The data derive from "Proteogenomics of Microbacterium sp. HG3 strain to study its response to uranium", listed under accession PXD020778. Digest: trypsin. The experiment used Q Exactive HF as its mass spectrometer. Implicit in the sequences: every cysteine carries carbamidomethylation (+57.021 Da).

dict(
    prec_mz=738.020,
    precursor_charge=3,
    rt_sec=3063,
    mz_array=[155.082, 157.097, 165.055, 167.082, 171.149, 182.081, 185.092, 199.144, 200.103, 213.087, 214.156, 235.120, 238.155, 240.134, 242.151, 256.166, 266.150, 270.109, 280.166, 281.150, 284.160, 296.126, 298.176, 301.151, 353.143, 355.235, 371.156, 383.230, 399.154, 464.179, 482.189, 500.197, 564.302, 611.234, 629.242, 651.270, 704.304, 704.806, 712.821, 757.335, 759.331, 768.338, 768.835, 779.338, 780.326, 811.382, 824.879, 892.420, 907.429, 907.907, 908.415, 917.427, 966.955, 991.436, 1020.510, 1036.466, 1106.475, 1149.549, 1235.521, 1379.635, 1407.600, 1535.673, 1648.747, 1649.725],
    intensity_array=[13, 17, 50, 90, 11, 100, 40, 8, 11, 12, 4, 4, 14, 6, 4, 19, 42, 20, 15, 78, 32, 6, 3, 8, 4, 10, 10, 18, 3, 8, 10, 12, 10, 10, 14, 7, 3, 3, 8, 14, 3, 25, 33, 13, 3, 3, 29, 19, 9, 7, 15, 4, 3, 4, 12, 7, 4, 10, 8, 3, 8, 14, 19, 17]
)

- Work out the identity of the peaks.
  {"155.08": "b2+", "157.10": "internal-PS-CO", "167.08": "internal-PS-H2O", "171.15": "internal-VV-CO", "182.08": "y1+", "185.09": "internal-PS", "199.14": "internal-VV", "200.10": "internal-AQ", "213.09": "internal-PD", "214.16": "internal-QL-CO", "235.12": "internal-PH", "242.15": "internal-QL", "266.15": "internal-PSV-H2O", "270.11": "b3+", "280.17": "internal-LPS-H2O", "281.15": "y2+", "284.16": "internal-PSV", "298.18": "internal-LPS", "301.15": "internal-TAQ", "353.14": "b4-H2O+", "371.16": "b4+", "383.23": "internal-PSVV", "482.19": "b5-H2O+", "500.20": "b5+", "564.30": "y5+", "611.23": "b6-H2O+", "629.24": "b6+", "651.27": "internal-PHDETA", "704.30": "b13++", "704.81": "b13++ iso1", "757.34": "b7+", "759.33": "b14-H2O++", "768.34": "b14++", "768.84": "b14++ iso1", "824.88": "b15++", "907.91": "b17-H2O++", "908.42": "b17-NH3++", "991.44": "b9+", "1106.48": "b10+", "1235.52": "b11+", "1407.60": "b13+", "1535.67": "b14+", "1648.75": "b15+"}

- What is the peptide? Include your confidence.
  GPDTEEKPHDETAQLPSVVY
Confidence: 99%

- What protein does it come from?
  Cytochrome ubiquinol oxidase subunit I (cydA, A0A4Y4B8E0, Microbacterium maritypicum), residues 452 to 471 (shared; other genes: 1).

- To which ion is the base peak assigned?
  m/z 182.081 corresponds to y1+, i.e. the last residue (Y), charge 1+.

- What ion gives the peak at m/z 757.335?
  The ion b7+ gives the peak at m/z 757.335; it corresponds to the first 7 residues (GPDTEEK), charge 1+.